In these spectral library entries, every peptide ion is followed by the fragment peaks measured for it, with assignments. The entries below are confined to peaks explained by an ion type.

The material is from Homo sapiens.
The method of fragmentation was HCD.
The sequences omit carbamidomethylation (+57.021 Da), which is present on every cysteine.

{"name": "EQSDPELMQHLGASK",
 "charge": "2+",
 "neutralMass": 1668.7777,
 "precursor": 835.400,
 "x": [129.067, 129.102, 147.113, 199.109, 227.103, 234.145, 240.099, 241.081, 258.110, 305.183, 327.131, 340.188, 345.141, 362.205, 442.160, 460.169, 475.289, 539.211, 596.814, 605.818, 612.348, 663.332, 668.250, 706.851, 722.400, 723.384, 736.347, 740.406, 826.395, 826.898, 871.446, 930.395, 984.533, 1113.573, 1177.496, 1192.628, 1210.629, 1325.652, 1412.690, 1413.689],
 "height": [27, 9, 8, 8, 30, 21, 93, 11, 34, 7, 20, 15, 3, 37, 22, 10, 24, 4, 4, 85, 32, 7, 11, 13, 4, 10, 7, 28, 25, 43, 50, 3, 23, 9, 6, 6, 100, 10, 22, 24],
 "ion": ["internal GA", "y1-H2O", "y1", "internal PE-CO", "internal PE", "y2", "b2-H2O", "b2-NH3", "b2", "y3", "b3-H2O", "internal PEL", "b3", "y4", "b4-H2O", "b4", "y5", "b5-H2O", "y11-H2O++", "y11++", "y6", "y12++", "b6-H2O", "y13++", "y7-H2O", "y7-NH3", "internal PELMQH", "y7", "parent-H2O++", "parent-H2O++ 13C", "y8", "b8", "y9", "y10", "b10-H2O", "y11-H2O", "y11", "y12", "y13", "y13 13C"]}
P(correct): 0.99

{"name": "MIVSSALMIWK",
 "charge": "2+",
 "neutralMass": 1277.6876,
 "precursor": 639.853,
 "x": [129.103, 130.087, 147.113, 159.092, 159.113, 185.165, 187.108, 213.160, 217.137, 245.132, 316.166, 333.193, 344.201, 359.193, 403.199, 446.276, 571.292, 577.319, 589.300, 684.371, 690.402, 702.385, 761.437, 848.471, 917.489, 918.474, 935.504, 1034.573, 1147.659],
 "height": [2, 2, 4, 2, 2, 3, 4, 2, 100, 47, 2, 14, 5, 3, 2, 8, 2, 8, 6, 3, 5, 4, 6, 13, 2, 3, 39, 52, 3],
 "ion": ["y1-H2O", "y1-NH3", "y1", "immonium W", "internal VS-CO", "internal IV-CO", "internal VS", "internal IV", "a2", "b2", "y2-NH3", "y2", "b3", "internal SSAL", "internal SALM", "y3", "b6-H2O", "y4", "b6", "b7-H2O", "y5", "b7", "y6", "y7", "y8-H2O", "y8-NH3", "y8", "y9", "y10"]}
P(correct): 0.99

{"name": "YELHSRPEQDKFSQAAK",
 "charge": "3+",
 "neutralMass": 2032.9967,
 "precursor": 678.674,
 "x": [110.072, 120.081, 129.103, 130.087, 136.076, 147.113, 218.151, 251.150, 265.118, 289.187, 293.113, 390.225, 515.261, 543.257, 543.610, 581.304, 628.290, 651.349, 672.671, 692.332, 702.860, 737.874, 746.379, 756.870, 786.394, 805.896, 806.397, 814.910, 862.934, 871.456, 935.978, 936.481, 944.449, 944.953, 1255.569],
 "height": [14, 3, 26, 9, 46, 22, 18, 7, 61, 6, 71, 5, 5, 7, 35, 94, 17, 16, 27, 5, 6, 14, 100, 6, 7, 5, 15, 94, 8, 63, 9, 19, 6, 9, 6],
 "ion": ["immonium H", "immonium F", "y1-H2O", "y1-NH3", "immonium Y", "y1", "y2", "internal LH", "a2", "y3", "b2", "y7++", "a4", "b4", "y14+++", "y15+++", "b10++", "y6", "parent-H2O+++", "b11++", "y12++", "y13-NH3++", "y13++", "b12-H2O++", "b6", "y14-H2O++", "y14-NH3++", "y14++", "y15-NH3++", "y15++", "y16++", "y16++ 13C", "b16++", "b16++ 13C", "b10"]}
P(correct): 0.99

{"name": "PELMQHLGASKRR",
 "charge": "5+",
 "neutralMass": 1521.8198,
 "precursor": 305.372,
 "x": [110.072, 112.088, 175.120, 199.109, 223.156, 227.103, 230.162, 251.151, 265.165, 273.678, 300.684, 308.856, 328.701, 329.195, 337.708, 340.188, 385.245, 385.738, 394.250, 462.780, 518.298, 526.811, 529.326, 657.384],
 "height": [22, 4, 22, 26, 3, 85, 4, 4, 5, 19, 4, 25, 6, 14, 100, 93, 5, 12, 98, 20, 23, 4, 5, 7],
 "ion": ["immonium H", "immonium R-NH3", "y1", "a2", "internal HL-CO", "b2", "y3++", "internal HL", "y4-NH3++", "y4++", "y5-NH3++", "y8+++", "y6-H2O++", "y6-NH3++", "y6++", "b3", "y7-H2O++", "y7-NH3++", "y7++", "y8++", "y9-NH3++", "y9++", "y4-NH3", "y6-NH3"]}
P(correct): 0.99

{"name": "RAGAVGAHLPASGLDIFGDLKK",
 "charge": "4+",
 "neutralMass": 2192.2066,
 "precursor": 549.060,
 "x": [110.072, 120.081, 129.103, 130.086, 147.113, 169.097, 201.124, 229.118, 275.208, 313.151, 320.125, 354.207, 360.699, 373.172, 388.292, 410.751, 417.242, 468.265, 501.286, 503.319, 535.798, 541.260, 544.802, 555.336, 560.342, 564.309, 573.314, 583.331, 629.856, 680.878, 687.368, 707.410, 720.391, 743.913, 744.413, 805.480, 820.492, 833.475, 935.517, 1192.656],
 "height": [11, 22, 24, 4, 8, 4, 8, 5, 6, 4, 8, 8, 40, 4, 9, 6, 23, 5, 14, 4, 7, 21, 9, 5, 35, 21, 42, 20, 11, 22, 100, 60, 12, 9, 9, 10, 12, 36, 12, 4],
 "ion": ["immonium H", "immonium F", "y1-H2O", "y1-NH3", "y1", "internal PA", "internal LD-CO", "internal LD", "y2", "internal PASG", "internal FGD", "y6++", "b8++", "internal SGLD", "y3", "y7++", "b9++", "y8++", "b11++", "y4", "b12-H2O++", "internal PASGLD", "b12++", "a7", "y5", "b18+++", "b13++", "b7", "b14++", "y13++", "b15++", "y6", "b8", "b16++", "b16++ 13C", "a9", "y7", "b9", "y8", "y11"]}
P(correct): 0.99

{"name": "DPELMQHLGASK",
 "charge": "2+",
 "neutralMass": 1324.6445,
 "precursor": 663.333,
 "x": [110.072, 129.103, 130.087, 147.113, 185.093, 195.077, 199.108, 213.088, 216.135, 227.104, 234.146, 243.135, 251.151, 305.183, 314.135, 324.120, 340.188, 342.131, 362.205, 379.209, 397.167, 427.220, 436.228, 437.204, 455.215, 475.290, 492.770, 548.287, 557.291, 586.257, 594.333, 596.813, 605.818, 612.349, 654.329, 714.315, 722.397, 723.384, 740.408, 851.375, 853.438, 871.449, 964.455, 966.526, 967.505, 984.534, 1021.488, 1092.510, 1095.574, 1113.577],
 "height": [3, 12, 5, 11, 32, 7, 9, 32, 6, 19, 22, 4, 3, 8, 5, 15, 11, 100, 36, 3, 6, 8, 3, 6, 31, 27, 10, 13, 11, 10, 3, 6, 89, 34, 11, 6, 8, 19, 27, 7, 5, 83, 9, 4, 3, 47, 4, 9, 5, 22],
 "ion": ["immonium H", "y1-H2O", "y1-NH3", "y1", "a2", "b2-H2O", "internal PE-CO", "b2", "y2-H2O", "internal PE", "y2", "internal EL", "internal HL", "y3", "a3", "b3-H2O", "internal PEL", "b3", "y4", "internal QHL", "internal MQH", "y8-H2O++", "y8++", "b4-H2O", "b4", "y5", "y9++", "y10-H2O++", "y10++", "b5", "y6-H2O", "y11-H2O++", "y11++", "y6", "parent-H2O++", "b6", "y7-H2O", "y7-NH3", "y7", "b7", "y8-H2O", "y8", "b8", "y9-H2O", "y9-NH3", "y9", "b9", "b10", "y10-H2O", "y10"]}
P(correct): 0.99